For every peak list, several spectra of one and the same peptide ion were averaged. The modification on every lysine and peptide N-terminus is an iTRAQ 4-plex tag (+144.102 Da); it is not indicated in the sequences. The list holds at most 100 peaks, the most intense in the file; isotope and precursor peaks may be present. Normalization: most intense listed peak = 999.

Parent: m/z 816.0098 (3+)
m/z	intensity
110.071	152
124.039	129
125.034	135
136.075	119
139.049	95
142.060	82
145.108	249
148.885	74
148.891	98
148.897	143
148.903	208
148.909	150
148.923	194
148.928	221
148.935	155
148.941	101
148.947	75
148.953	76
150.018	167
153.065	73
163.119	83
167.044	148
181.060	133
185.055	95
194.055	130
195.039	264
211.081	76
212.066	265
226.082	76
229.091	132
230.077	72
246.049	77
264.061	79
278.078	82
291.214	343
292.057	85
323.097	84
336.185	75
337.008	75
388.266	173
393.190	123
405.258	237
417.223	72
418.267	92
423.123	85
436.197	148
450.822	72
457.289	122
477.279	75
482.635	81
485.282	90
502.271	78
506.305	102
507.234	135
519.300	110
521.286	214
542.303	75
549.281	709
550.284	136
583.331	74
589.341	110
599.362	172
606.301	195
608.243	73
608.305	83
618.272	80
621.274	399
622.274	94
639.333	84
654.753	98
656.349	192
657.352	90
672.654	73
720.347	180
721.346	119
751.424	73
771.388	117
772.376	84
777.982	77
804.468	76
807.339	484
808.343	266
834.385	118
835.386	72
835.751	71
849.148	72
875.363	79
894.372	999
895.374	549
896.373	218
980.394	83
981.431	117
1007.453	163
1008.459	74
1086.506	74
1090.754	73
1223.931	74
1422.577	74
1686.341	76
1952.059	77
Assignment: M[Oxidation]SGIGNNM[Oxidation]DDNNISGENNMSR
Assignment confidence: almost certain
Modified residues: oxidation on M1 and oxidation on M8; Elemental formula: C89[13C]3H152N31[15N]O40S3; Theoretical neutral mass: 2445.0077 Da; Bonds covered: 12 of 20; Residues whose order the peaks leave open: M1-G3, M8-D10, G15-E16, M19-R21
What each peak is: 393.190: y3; 507.234: y4; 621.274: y5; 807.339: y7; 894.372: y8; 1007.453: y9; 618.272: y11^2; 436.197: b3; 549.281: b4; 606.301: b5; 720.347: b6; 834.385: b7; 485.282: b4-CH4SO; 542.303: b5-CH4SO; 656.349: b6-CH4SO; 521.286: a4; 145.108: cleaved tag; 550.284: b4 13C; 622.274: y5 13C; 657.352: b6-CH4SO 13C; 721.346: b6 13C; 808.343: y7 13C; 835.386: b7 13C; 895.374: y8 13C; 896.373: y8 13C2; 1008.459: y9 13C

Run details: The origin of the sample is Plasmodium falciparum. Fragmentation: HCD.